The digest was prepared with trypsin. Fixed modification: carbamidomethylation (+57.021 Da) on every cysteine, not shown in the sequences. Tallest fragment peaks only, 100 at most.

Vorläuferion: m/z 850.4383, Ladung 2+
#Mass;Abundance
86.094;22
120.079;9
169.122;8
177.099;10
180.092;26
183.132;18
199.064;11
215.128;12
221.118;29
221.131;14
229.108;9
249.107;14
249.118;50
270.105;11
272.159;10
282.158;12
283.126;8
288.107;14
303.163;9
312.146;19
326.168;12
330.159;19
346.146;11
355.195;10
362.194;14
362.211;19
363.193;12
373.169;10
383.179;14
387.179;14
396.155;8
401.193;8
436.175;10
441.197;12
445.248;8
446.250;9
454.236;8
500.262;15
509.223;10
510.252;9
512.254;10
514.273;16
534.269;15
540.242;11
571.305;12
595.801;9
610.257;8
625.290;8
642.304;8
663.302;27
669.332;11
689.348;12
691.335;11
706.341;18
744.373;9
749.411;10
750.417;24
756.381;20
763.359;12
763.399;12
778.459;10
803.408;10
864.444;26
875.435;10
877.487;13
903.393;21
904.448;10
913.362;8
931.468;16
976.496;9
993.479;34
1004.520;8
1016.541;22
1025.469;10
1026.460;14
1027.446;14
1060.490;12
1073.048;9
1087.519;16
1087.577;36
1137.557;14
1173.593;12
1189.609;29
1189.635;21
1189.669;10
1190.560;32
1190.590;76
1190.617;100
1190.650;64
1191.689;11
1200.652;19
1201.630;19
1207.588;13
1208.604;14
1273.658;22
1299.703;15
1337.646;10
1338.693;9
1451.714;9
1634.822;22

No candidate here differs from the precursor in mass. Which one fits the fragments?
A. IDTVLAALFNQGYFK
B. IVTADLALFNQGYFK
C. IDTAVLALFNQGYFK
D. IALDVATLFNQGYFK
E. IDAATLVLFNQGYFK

IDTAVLALFNQGYFK, option C. Number of matched b and y ions: 6 for A, 8 for B, 10 for C, 4 for D and 4 for E.

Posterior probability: 0.99
Peak identities: 86.094: imm(L/I) | 120.079: imm(F) | 312.146: b3-H2O | 330.159: b3 | 383.179: b4-H2O | 401.193: b4 | 500.262: b5 | 514.273: y4 | 625.290: y5-NH3 | 642.304: y5 | 756.381: y6 | 1016.541: y8 | 1087.577: y9 | 1200.652: y10 | 1299.703: y11